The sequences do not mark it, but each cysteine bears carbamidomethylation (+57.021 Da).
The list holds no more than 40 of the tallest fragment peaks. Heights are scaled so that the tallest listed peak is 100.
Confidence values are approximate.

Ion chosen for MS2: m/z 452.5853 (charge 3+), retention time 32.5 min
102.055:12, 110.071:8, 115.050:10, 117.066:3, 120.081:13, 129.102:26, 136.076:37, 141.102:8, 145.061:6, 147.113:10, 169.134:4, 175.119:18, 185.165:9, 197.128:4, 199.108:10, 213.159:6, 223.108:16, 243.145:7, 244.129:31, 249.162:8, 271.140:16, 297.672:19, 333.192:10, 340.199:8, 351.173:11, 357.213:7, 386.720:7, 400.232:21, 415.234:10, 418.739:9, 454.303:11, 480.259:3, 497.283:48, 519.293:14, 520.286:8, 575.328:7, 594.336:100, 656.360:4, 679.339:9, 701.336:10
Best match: SGVLYK(gg)PPPQR
P(correct): 99%
Chemical formula: C61H98N18O17
Intensity explained: 59%
Backbone bonds with an ion: 8 of 10
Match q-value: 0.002
Source protein: ATP-binding cassette sub-family D member 1 (Abcd1, P48410)
Organism: Mus musculus
Neutral mass: 1354.734 Da
Order taken from the database: S1-G2, P9-Q10
Annotated peaks:
117.066  a2
136.076  Y immonium
145.061  b2
175.119  y1
185.165  int(VL-28)
213.159  int(VL)
244.129  b3
297.672  y5^2
340.199  int(K(gg)P)
357.213  b4
400.232  y3
418.739  y6^2
480.259  y4-17
497.283  y4
519.293  int(LYK(gg))
594.336  y5

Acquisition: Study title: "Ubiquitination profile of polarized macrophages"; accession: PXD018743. The sample comes from Mus musculus. Sample details: material: macrophages; treatment: vehicle (PBS); extract: K-ε-GG ubiquitin remnant peptide enrichment. Digestion was done with trypsin. Instrument: Q Exactive, HCD.